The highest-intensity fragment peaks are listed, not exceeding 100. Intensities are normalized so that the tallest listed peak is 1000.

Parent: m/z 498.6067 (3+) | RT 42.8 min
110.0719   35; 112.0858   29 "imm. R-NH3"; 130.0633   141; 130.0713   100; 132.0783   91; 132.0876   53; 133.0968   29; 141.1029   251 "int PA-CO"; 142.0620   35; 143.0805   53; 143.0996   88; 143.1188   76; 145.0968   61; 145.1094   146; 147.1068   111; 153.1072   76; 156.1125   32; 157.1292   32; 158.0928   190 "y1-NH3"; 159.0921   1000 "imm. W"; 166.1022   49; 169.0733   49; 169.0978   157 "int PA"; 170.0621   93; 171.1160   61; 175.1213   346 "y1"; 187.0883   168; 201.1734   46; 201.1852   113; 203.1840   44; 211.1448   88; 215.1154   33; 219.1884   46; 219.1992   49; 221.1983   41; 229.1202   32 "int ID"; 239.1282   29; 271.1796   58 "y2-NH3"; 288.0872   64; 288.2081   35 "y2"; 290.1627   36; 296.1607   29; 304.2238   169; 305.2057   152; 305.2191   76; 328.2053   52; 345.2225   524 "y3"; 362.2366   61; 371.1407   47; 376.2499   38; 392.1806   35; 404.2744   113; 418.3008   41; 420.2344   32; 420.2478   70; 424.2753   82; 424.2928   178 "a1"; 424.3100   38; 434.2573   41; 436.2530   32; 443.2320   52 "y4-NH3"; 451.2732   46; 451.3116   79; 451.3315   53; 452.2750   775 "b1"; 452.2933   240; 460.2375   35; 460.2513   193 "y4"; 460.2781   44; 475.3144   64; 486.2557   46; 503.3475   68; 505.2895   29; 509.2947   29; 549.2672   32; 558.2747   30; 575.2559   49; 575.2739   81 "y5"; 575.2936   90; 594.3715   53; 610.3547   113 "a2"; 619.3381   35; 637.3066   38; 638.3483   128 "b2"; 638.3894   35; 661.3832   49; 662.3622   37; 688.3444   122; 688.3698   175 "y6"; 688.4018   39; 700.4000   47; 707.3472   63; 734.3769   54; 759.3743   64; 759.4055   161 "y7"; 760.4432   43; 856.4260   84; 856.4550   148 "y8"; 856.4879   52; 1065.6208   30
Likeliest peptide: (itraq8)-FWPAIDDGLR
ID confidence: 99%
Other possibilities: none found
Modifications: an iTRAQ 8-plex tag on the N-terminus
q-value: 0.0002
Protein match: 5'-3' exonuclease PLD3 (PLD3, A0ABI8AN87)
Species: Felis catus
Neutral mass: 1492.798 Da

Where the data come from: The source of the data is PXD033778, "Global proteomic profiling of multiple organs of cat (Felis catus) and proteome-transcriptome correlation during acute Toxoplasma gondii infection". organism=Felis catus. Conditions of this sample: time: 7 days post-infection. Protease for the digest: trypsin. What were the spectra measured on? TripleTOF 5600.